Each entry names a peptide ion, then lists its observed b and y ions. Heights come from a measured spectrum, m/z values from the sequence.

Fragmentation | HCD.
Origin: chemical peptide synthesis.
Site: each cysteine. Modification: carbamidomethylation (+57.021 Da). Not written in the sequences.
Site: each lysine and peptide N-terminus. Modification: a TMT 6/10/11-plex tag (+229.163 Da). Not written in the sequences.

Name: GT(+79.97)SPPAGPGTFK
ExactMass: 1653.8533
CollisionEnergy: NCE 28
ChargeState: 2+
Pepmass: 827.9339
mass: [1279.592,1187.662,1100.630,1003.577,906.525,877.402,835.488,820.380,778.466,652.290,624.392,594.335,555.238,550.819,523.344,502.292,468.206,376.276,287.192]
intensity: [20,750,1000,240,60,100,330,140,590,40,50,20,390,320,110,10,630,220,120]
assignment: ["b11","y10","y9","y8","y7","b7","y6","b6","y5","b4","y3","y10^2","b3","y9^2","y2","y8^2","b2","y1","b1"]

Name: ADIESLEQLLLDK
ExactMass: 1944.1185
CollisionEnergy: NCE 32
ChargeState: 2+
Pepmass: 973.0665
mass: [1644.926,1569.857,1529.899,1454.830,1416.815,1341.746,1287.772,1228.662,1200.740,1115.578,1087.656,987.520,958.613,858.477,830.555,745.393,717.471,658.361,604.387,529.318,491.303,416.234,376.276,301.207]
intensity: [30,170,90,60,70,130,110,170,60,170,120,190,130,150,120,150,220,300,270,180,290,550,1000,140]
assignment: ["y12","b12","y11","b11","y10","b10","y9","b9","y8","b8","y7","b7","y6","b6","y5","b5","y4","b4","y3","b3","y2","b2","y1","b1"]

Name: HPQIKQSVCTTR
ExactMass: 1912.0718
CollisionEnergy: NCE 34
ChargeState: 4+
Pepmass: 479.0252
mass: [851.404,773.932,725.406,723.345,688.924,661.377,639.390,636.313,604.835,595.874,592.340,537.245,531.845,516.291,512.962,464.282,459.619,426.596,397.585,377.214,367.229,354.899,353.216,296.674,276.167,269.126,184.118,175.119]
intensity: [130,30,140,200,20,440,60,170,530,40,80,400,110,440,20,20,30,110,160,90,1000,210,70,330,30,30,50,140]
assignment: ["y7","y11^2","y10^2","y6","b8^2","y9^2","b7^2","y5","y8^2","b6^2","b3","y4","b5^2","y11^3","b9^3","b2","b8^3","b7^3","b6^3","y3","b1","b5^3","b4^2","b3^2","y2","y4^2","b1^2","y1"]

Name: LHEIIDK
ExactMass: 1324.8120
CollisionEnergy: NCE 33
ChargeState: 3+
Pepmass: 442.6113
mass: [722.440,717.471,609.356,604.387,491.303,480.313,475.779,376.276,361.724,343.254,305.182,302.697,240.660]
intensity: [70,70,510,500,730,550,10,600,180,300,1000,20,480]
assignment: ["b4","y4","b3","y3","y2","b2","b6^2","y1","b4^2","b1","b3^2","y3^2","b2^2"]

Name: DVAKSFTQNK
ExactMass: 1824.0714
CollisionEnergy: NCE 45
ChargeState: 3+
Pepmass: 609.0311
mass: [1207.709,959.593,953.525,872.561,866.493,740.948,725.409,719.425,691.414,668.387,655.895,618.377,604.358,553.834,515.303,490.319,480.300,444.266,436.784,376.276,345.197]
intensity: [10,10,90,20,50,30,30,140,20,30,20,110,50,60,240,220,90,270,90,350,1000]
assignment: ["b7","b5","y6","b4","y5","y9^2","b9^2","y4","y8^2","b8^2","y7^2","y3","b7^2","b6^2","b3","y2","b5^2","b2","b4^2","y1","b1"]

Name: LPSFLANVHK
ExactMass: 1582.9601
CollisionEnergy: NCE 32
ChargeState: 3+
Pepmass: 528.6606
mass: [1071.640,972.572,858.529,797.483,787.492,726.446,674.407,621.364,612.403,604.853,529.321,527.339,513.335,455.787,399.245,376.276,363.727,343.254,306.705,257.171]
intensity: [100,220,200,60,190,110,430,100,100,30,1000,70,680,20,90,320,90,130,100,410]
assignment: ["b8","b7","b6","y5","b5","y4","b4","y9^2","y3","b9^2","y7^2","b3","y2","y6^2","y5^2","y1","y4^2","b1","y3^2","y2^2"]

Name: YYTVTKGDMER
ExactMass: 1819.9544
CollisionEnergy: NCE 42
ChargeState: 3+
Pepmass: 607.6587
mass: [1265.672,1065.556,964.508,857.461,823.929,759.407,756.413,714.871,693.887,657.345,633.340,607.863,582.816,556.297,550.229,533.282,435.202,393.234,304.162,175.119]
intensity: [30,30,30,80,60,30,110,120,500,360,70,90,50,310,50,50,850,480,50,1000]
assignment: ["y9","y7","y6","b5","b10^2","b9^2","b4","y10^2","b8^2","b3","y9^2","b6^2","y8^2","b2","y4","y7^2","y3","b1","y2","y1"]

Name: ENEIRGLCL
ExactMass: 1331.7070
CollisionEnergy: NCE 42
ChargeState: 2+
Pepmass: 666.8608
mass: [974.509,860.466,731.423,715.382,618.339,602.298,601.313,521.298,487.758,473.256,464.756,436.245,359.213,292.133,132.102]
intensity: [190,60,320,280,270,1000,200,80,20,280,130,220,490,430,80]
assignment: ["y8","y7","y6","b4","y5","b3","b8^2","b7^2","y8^2","b2","b6^2","b5^2","b1","y2","y1"]

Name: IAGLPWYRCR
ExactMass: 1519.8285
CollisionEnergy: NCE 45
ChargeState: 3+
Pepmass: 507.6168
mass: [937.446,840.393,654.314,589.798,584.397,554.279,491.251,471.313,469.227,420.700,414.291,343.254,335.150,327.661,175.119]
intensity: [50,10,20,40,300,20,10,1000,100,10,370,280,120,10,220]
assignment: ["y6","y5","y4","y9^2","b4","y8^2","y3","b3","y6^2","y5^2","b2","b1","y2","y4^2","y1"]

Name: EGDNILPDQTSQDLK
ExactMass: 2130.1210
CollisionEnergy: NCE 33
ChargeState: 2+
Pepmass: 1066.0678
mass: [1642.776,1600.874,1373.747,1260.663,1211.611,1163.611,1083.552,1048.584,920.525,871.472,819.477,758.388,732.445,645.304,630.835,604.387,531.261,489.360,416.234,376.276,359.213]
intensity: [50,80,150,890,60,80,290,310,100,1000,180,930,100,750,20,180,860,980,50,420,220]
assignment: ["b13","y12","y10","y9","b9","y8","b8","y7","y6","b6","y5","b5","y4","b4","y9^2","y3","b3","y2","b2","y1","b1"]

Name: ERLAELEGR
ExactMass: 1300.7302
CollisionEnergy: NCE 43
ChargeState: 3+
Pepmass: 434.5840
mass: [941.562,828.478,787.431,699.435,674.347,603.310,564.317,535.806,515.314,474.267,472.270,471.285,414.742,361.183,359.213,350.221,314.703,258.161,232.140,175.119]
intensity: [10,60,140,20,320,250,60,110,30,460,80,150,680,370,250,130,40,370,1000,450]
assignment: ["b6","b5","y7","b4","y6","y5","b8^2","b7^2","b2","y4","y8^2","b6^2","b5^2","y3","b1","b4^2","b3^2","b2^2","y2","y1"]

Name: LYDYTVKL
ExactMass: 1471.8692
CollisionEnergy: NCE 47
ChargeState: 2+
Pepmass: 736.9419
mass: [1130.630,984.524,885.456,852.539,784.408,689.476,621.345,588.428,506.318,489.360,343.254]
intensity: [10,20,130,50,190,60,1000,120,190,320,720]
assignment: ["y7","b6","b5","y5","b4","y4","b3","y3","b2","y2","b1"]

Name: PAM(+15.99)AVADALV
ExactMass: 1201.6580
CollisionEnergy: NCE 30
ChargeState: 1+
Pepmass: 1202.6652
mass: [1085.586,972.502,901.465,786.438,715.401,616.333,545.295,398.260]
intensity: [526,614,1000,298,597,474,298,474]
assignment: ["b9","b8","b7","b6","b5","b4","b3","b2"]

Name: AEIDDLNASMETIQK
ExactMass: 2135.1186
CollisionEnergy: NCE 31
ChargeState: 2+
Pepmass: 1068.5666
mass: [1835.926,1760.857,1706.883,1632.799,1593.799,1519.715,1478.772,1418.667,1363.745,1289.625,1250.661,1158.584,1136.618,1071.552,1065.581,1000.515,978.549,886.472,847.509,773.388,718.466,658.361,617.418,543.334,504.334,430.250,376.276,301.207]
intensity: [70,110,110,150,230,160,400,190,550,100,330,200,280,360,390,370,170,270,180,1000,270,560,210,160,430,300,500,120]
assignment: ["y14","b14","y13","b13","y12","b12","y11","b11","y10","b10","y9","b9","y8","b8","y7","b7","y6","b6","y5","b5","y4","b4","y3","b3","y2","b2","y1","b1"]